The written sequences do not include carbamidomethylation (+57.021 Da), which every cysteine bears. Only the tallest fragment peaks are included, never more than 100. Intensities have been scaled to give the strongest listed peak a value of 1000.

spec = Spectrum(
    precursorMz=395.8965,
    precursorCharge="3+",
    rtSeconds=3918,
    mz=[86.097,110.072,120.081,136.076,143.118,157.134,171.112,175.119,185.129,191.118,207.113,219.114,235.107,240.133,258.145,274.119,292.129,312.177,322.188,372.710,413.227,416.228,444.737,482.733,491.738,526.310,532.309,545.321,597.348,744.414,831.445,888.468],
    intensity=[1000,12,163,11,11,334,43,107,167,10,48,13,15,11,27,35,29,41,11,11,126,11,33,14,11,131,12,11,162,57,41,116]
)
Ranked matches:
1. LALGSFALTHR - firm
Modified residues: none; Mass error: +0.9 ppm; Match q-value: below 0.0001; Protein match: Squalene/phytoene synthase (Pden_4061, A1B9D3); Species: Paracoccus denitrificans; Neutral mass: 1184.668 Da
Peaks accounted for:
mz,ion
86.097,immonium L/I
110.072,immonium H
120.081,immonium F
143.118,int(LG-CO)
157.134,a2
171.112,int(LG)
175.119,y1
185.129,b2
191.118,int(FA-CO)
207.113,y3++
219.114,int(FA)
235.107,int(SF)
240.133,int(LGS-H2O)
258.145,int(LGS)
274.119,int(GSF-H2O)
292.129,int(GSF)
312.177,y2
372.710,y6++
413.227,y3
416.228,y7++
444.737,y8++
526.310,y4
597.348,y5
744.414,y6
831.445,y7
888.468,y8

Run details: The specimen is from Paracoccus denitrificans PD1222. Digested with trypsin. Instrument | Q Exactive.